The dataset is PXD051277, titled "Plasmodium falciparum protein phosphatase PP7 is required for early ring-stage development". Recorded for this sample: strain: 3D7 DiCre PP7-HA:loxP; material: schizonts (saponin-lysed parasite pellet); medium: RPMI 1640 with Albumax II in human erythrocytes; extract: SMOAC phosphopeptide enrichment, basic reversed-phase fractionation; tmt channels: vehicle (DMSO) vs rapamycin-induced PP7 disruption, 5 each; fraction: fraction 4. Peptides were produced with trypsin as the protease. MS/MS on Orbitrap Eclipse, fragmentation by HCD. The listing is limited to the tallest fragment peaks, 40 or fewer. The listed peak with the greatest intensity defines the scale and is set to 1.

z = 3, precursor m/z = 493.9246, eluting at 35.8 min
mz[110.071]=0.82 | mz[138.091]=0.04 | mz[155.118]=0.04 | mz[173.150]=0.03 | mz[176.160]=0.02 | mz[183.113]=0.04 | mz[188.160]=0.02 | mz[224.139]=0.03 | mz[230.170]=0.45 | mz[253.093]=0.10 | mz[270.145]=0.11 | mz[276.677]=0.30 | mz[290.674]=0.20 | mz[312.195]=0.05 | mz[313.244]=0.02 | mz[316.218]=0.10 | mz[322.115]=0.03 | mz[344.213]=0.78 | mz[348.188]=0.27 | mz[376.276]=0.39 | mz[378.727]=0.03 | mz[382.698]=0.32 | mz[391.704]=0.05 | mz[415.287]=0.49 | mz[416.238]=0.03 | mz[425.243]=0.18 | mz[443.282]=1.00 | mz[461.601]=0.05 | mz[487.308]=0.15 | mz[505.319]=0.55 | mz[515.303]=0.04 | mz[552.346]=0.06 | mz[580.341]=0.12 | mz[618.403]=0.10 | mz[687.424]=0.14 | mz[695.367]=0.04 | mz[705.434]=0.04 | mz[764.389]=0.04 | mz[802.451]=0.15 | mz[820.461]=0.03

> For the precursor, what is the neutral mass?
1478.752 Da, calculated as (m/z − 1.00728) × 3.

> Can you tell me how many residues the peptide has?
Its length is 8 residues.

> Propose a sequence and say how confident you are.
[+229.1629]-NVHDS[+79.9663]IEK[+229.1629]
How sure: high, 99%
Lower-ranked matches: none close

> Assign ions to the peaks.
y1+ (376.28), y2+ (505.32), y3+ (618.40), b1+ (344.21), b2+ (443.28), b3+ (580.34), b3++ (290.67), b4+ (695.37), b4++ (348.19), y2-H2O+ (487.31), y4-H3PO4+ (687.42), y5-H3PO4+ (802.45), b5-H3PO4+ (764.39), b5-H3PO4++ (382.70), a1+ (316.22), a2+ (415.29), a3+ (552.35), HD internal (253.09), imm H (110.07), intact tag (230.17)

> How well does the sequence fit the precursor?
Calculated m/z 493.9251 implies an error of -1.1 ppm.

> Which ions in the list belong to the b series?
b1, b2, b3 and b4.

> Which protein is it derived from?
Ankyrin-repeat protein, putative (PF3D7_0627100, C6KTA7), residues 661 to 668.